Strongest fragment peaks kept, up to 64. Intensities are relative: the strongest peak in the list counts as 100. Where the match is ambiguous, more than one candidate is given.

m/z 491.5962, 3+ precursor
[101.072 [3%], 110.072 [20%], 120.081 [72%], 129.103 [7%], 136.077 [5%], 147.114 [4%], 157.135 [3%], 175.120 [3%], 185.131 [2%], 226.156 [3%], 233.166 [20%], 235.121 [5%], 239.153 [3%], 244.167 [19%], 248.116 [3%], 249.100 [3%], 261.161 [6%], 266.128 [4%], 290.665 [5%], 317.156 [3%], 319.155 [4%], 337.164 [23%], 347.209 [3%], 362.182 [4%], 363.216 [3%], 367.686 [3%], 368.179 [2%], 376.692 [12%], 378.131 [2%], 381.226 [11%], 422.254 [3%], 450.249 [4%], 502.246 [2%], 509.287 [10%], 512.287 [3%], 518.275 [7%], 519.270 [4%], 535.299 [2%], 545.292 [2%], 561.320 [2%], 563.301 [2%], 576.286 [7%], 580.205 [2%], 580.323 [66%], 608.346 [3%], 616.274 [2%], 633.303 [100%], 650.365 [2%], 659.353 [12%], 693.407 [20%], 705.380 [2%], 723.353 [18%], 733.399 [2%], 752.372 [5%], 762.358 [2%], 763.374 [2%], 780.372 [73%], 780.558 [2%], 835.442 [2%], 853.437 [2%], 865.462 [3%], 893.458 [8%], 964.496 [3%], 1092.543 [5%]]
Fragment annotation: {"633.303": "b5", "780.372": "b6", "120.081": "imm(F)", "580.323": "y5", "337.164": "internal AQH", "693.407": "y6", "110.072": "imm(H)", "233.166": "internal FL-CO", "244.167": "y2", "381.226": "y3", "509.287": "y4", "893.458": "b7", "129.103": "y1-H2O", "518.275": "b4", "261.161": "internal FL", "752.372": "a6", "290.665": "y5²⁺", "235.121": "internal HP", "1092.543": "b9", "266.128": "internal QH", "450.249": "internal LAQH", "147.114": "y1", "865.462": "a7", "317.156": "b5²⁺", "239.153": "b2-NH3", "347.209": "y6²⁺", "363.216": "y3-H2O", "964.496": "b8", "157.135": "internal LA-CO", "226.156": "y2-H2O", "101.072": "imm(Q)", "563.301": "y5-NH3", "616.274": "b5-NH3", "762.358": "b6-H2O", "185.131": "internal LA", "378.131": "internal FDD"}
Hits:
#1 VRFDDFLAQHPK 99%
Calculated mass: 1471.7572 Da
Mass error: +6.5 ppm
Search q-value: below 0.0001
Source protein: FemABX peptidyl transferase family profile (DEACI_0382, A0A8S0Y1P3)
Protein positions: 14-25
Taxon: Acididesulfobacillus acetoxydans

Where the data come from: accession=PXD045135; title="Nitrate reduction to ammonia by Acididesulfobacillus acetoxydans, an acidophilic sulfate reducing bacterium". Species: Acididesulfobacillus acetoxydans. Acididesulfobacillus acetoxydans, an acidophilic sulfate reducer, was grown with nitrate or sulfate as electron acceptor to find enzymes of dissimilatory nitrate reduction to ammonium. Comparative proteomics of four biological replicates per condition was performed. Sample conditions: strain: DSM 29876; material: cells; medium: anoxic basal medium with glycerol and yeast extract; time: mid-exponential phase; treatment: nitrate as electron acceptor (20 mM nitrate). The peptides result from digestion with trypsin. Acquisition details: instrument Orbitrap Exploris 480, fragmentation HCD.